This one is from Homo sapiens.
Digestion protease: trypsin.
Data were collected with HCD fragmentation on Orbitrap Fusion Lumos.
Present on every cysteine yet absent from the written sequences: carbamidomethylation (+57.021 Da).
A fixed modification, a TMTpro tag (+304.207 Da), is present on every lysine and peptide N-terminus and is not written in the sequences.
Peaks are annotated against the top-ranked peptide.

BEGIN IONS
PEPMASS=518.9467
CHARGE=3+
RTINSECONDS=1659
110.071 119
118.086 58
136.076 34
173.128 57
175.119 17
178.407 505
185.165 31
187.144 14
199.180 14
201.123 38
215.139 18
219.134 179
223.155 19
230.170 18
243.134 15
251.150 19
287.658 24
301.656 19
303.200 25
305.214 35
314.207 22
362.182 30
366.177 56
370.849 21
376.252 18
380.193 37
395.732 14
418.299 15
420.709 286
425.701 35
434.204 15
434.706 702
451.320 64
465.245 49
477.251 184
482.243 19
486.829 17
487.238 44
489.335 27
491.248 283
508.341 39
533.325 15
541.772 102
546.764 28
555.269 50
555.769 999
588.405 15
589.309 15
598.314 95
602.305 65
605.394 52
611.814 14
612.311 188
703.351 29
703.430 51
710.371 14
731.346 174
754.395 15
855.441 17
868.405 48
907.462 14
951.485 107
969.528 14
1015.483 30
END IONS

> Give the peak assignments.
* 110.071 = H immonium
* 118.086 = y1
* 187.144 = internal-LT-CO
* 201.123 = y2-H2O
* 215.139 = internal-LT
* 219.134 = y2
* 223.155 = internal-HI-CO
* 243.134 = internal-IE
* 251.150 = internal-HI
* 301.656 = b2 2+
* 305.214 = whole tag
* 314.207 = y3-H2O
* 362.182 = internal-EHI-H2O
* 366.177 = b3 2+
* 380.193 = internal-EHI
* 425.701 = b4-H2O 2+
* 434.706 = b4 2+
* 465.245 = b1
* 482.243 = b5-H2O 2+
* 491.248 = b5 2+
* 546.764 = b6-H2O 2+
* 555.769 = b6 2+
* 602.305 = b2
* 612.311 = b7 2+
* 703.351 = a3
* 710.371 = b9-H2O 2+
* 731.346 = b3
* 868.405 = b4

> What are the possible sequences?
CHEHIEILTV (0.99)

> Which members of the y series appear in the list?
y1 and y2.

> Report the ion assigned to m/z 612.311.
Peak at m/z 612.311, assigned b7 2+: the first 7 residues (CHEHIEI), charge 2+.

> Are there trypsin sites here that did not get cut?
None were missed.